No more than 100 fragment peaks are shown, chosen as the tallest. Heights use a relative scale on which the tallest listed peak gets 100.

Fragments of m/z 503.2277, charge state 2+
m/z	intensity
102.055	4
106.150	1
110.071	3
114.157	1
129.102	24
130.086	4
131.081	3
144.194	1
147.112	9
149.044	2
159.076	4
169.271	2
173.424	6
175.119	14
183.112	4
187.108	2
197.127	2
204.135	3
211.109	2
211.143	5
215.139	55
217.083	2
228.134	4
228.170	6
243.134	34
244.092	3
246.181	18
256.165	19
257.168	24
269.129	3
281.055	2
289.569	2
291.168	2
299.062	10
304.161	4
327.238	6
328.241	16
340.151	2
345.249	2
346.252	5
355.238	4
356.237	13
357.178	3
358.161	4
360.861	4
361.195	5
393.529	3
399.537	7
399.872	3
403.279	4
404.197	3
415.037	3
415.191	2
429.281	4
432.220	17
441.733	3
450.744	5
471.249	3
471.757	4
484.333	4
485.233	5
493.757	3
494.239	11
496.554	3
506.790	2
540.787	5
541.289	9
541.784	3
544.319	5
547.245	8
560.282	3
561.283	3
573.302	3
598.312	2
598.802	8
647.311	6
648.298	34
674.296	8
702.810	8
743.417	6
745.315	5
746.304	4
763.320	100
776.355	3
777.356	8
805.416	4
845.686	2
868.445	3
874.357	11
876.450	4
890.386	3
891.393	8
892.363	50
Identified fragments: y1 = 175.119; y2 = 304.161; y3 = 432.220; y4 = 547.245; y5 = 648.298; y6 = 763.320; y7 = 892.363; b2 = 243.134; b3 = 358.161; y3-NH3 = 415.191; y6-H2O = 745.315; y7-H2O = 874.357; b3-H2O = 340.151; a2 = 215.139; internal-DT = 217.083; internal-DQ = 244.092; imm. E = 102.055
Candidates, best first:
- IEDTDQER: 0.99
Calculated mass: 1004.4411 Da | Mass error: -0.2 ppm | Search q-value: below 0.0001 | Measured neutral mass: 1004.441 Da | Stretches of unproven order: none

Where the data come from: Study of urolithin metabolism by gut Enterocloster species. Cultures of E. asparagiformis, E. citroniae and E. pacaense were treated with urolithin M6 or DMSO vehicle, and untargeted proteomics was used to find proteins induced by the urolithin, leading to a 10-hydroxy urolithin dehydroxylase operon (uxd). Sample conditions: material: cell lysate; treatment: vehicle (DMSO); time: 4 h. Proteolysis was carried out with trypsin. Instrument: Orbitrap Fusion.